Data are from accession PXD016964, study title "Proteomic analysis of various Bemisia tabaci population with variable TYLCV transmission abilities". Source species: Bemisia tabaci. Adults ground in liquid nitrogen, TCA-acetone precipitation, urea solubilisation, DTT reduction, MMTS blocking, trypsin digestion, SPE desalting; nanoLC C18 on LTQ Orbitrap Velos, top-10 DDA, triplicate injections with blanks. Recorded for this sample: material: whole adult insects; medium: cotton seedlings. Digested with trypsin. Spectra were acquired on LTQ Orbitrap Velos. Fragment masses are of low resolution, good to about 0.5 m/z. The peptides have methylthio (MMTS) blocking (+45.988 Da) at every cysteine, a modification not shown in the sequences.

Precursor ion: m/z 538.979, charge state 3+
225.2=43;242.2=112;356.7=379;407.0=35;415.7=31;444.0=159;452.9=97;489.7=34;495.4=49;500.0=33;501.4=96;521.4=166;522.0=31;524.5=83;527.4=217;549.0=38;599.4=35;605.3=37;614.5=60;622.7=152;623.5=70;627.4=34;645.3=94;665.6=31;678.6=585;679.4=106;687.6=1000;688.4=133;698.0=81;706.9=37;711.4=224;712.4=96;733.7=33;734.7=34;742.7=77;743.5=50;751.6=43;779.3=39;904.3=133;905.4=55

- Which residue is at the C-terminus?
  Lysine (K)

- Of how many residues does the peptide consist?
  It contains 15 residues.

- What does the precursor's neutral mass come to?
  Evaluating 3 × (m/z − 1.00728) gives 1613.915 Da.

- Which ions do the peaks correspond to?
  711.4 y6
356.7 y6 2+
407.0 y7 2+ +T
687.6 y13 2+
751.6 y14 2+ +Q
242.2 b2 +LQ
599.4 b6
904.3 b9 +FGT
452.9 b9 2+
500.0 y9-H2O 2+
678.6 y13-H2O 2+
225.2 b2-NH3
444.0 b9-H2O 2+
501.4 y4 or b10 2+
712.4 y6 13C
905.4 b9 13C

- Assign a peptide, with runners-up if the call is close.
  LQGGKDFGTPLLIQK (very strong)

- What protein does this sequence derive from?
  PDZ and LIM domain protein Zasp (BEMITA_LOCUS6329, A0A9P0CF36), residues 21 to 35.